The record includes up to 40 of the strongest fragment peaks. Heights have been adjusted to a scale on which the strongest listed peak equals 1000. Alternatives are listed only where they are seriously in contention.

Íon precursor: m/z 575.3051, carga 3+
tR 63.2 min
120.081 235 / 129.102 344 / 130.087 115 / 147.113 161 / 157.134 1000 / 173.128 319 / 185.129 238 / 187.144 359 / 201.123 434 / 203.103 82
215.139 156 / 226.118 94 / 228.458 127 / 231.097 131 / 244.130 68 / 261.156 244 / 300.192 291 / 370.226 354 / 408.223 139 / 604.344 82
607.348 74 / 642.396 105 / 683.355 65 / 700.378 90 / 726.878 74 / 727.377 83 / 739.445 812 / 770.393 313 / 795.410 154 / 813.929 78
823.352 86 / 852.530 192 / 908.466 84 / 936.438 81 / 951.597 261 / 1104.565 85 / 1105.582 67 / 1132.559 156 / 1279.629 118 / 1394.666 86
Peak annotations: y(1) +K = 147.113 | y(2) +N = 261.156 | y(3) +F = 408.223 | y(5) +PV = 604.344 | y(11)^2 = 683.355 | y(12)^2 +S = 726.878 | y(13)^2 +S = 770.393 | b(2) +AL = 185.129 | y(1)-18 = 129.102 | y(1)-17 = 130.087 | y(2)-17 = 244.130 | a(2) = 157.134 | immonium F = 120.081 | y(12)^2 iso1 = 727.377
Peptide call: ALSSESFERLPVFNK - 0.99
Mods: none
Calculated mass: 1722.8941 Da
Error: -0.4 ppm
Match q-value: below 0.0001
Species: Homo sapiens
Precursor neutral mass: 1722.893 Da

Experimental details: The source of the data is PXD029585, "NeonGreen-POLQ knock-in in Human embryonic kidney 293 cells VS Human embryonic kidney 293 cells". Sample origin: Homo sapiens. Recorded for this sample: strain: HEK-293T; material: nuclear extract; extract: mNeonGreen-Trap immunoprecipitation. Enzyme used for proteolysis: trypsin. Fragment spectra were generated by HCD and measured on Orbitrap Exploris 480.